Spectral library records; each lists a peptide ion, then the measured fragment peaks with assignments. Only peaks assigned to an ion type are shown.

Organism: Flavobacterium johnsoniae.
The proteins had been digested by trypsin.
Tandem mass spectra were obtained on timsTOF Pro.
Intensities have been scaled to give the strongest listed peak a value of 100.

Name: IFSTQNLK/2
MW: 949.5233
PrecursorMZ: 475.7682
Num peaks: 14
261.160 4 b(2)
348.194 2 b(3)
374.243 3 y(3)
419.232 2 y(7)(2+)
464.218 3 internal FSTQ
485.271 5 y(4)-NH3
502.304 8 y(4)
585.330 4 y(5)-H2O
603.342 33 y(5)
672.368 11 y(6)-H2O
690.379 100 y(6)
804.414 3 b(7)
819.430 23 y(7)-H2O
837.448 50 y(7)
Match probability: 99%

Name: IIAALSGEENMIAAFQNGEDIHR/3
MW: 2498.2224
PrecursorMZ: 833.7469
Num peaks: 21
298.214 29 b(3)
312.179 10 y(2)
343.197 12 internal AALS
369.249 48 b(4)
540.291 10 y(4)
558.268 15 y(9)(2+)
726.348 34 y(6)
840.407 21 y(7)
937.414 8 y(16)(2+)
968.457 17 y(8)
998.527 18 b(10)
1009.455 100 y(18)(2+)
1101.514 64 y(20)(2+)
1115.515 12 y(9)
1137.033 73 y(21)(2+)
1186.546 41 y(10)
1257.583 26 y(11)
1930.869 87 y(17)
2000.908 15 y(18)-NH3
2130.977 95 y(19)
2185.008 13 y(20)-NH3
Match probability: 99%